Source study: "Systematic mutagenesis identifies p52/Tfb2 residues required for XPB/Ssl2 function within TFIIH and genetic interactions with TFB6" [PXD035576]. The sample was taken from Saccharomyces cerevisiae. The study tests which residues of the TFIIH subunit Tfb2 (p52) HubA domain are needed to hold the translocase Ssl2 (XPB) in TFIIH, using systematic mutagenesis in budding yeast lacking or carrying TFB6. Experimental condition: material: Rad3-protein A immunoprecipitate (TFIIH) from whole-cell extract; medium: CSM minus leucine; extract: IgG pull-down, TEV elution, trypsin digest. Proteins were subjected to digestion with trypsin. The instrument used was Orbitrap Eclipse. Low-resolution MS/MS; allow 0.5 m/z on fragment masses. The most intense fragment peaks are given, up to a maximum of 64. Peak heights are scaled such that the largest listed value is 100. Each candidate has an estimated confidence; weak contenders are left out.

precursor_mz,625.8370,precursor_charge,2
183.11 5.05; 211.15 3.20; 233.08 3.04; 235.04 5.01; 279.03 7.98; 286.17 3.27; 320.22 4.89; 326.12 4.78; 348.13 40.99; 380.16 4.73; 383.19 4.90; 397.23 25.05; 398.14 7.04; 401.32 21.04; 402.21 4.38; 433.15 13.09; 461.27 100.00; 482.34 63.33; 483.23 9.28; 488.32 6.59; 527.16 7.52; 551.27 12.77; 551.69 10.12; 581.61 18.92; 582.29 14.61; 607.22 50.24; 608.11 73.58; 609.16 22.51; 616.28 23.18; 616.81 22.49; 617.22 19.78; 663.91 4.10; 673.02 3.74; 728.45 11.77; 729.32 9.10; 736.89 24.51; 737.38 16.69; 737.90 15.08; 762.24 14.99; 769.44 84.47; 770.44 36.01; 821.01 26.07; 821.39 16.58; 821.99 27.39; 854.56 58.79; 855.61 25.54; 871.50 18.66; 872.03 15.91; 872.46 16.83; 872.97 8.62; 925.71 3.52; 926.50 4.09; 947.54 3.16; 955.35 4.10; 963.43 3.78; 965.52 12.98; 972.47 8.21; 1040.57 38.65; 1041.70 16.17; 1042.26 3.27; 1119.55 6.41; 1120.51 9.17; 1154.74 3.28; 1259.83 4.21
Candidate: TLAPVPYETFI
Confidence in the match: confident, 99%
Modified residues: none
Monoisotopic mass: 1249.6594 Da
Precursor error: +0.0 ppm
Cleavages seen: 6 of 10
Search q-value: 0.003
Stretches of unproven order: T1-A3, P6-E8
Peak annotations: 279.03 (y2+) | 380.16 (y3+) | 769.44 (y6+) | 965.52 (y8+) | 286.17 (b3+) | 383.19 (b4+) | 482.34 (b5+) | 871.50 (b8+) | 972.47 (b9+) | 1119.55 (b10+) | 947.54 (y8-H2O+) | 616.81 (p-H2O++) | 483.23 (b5+ iso1) | 770.44 (y6+ iso1)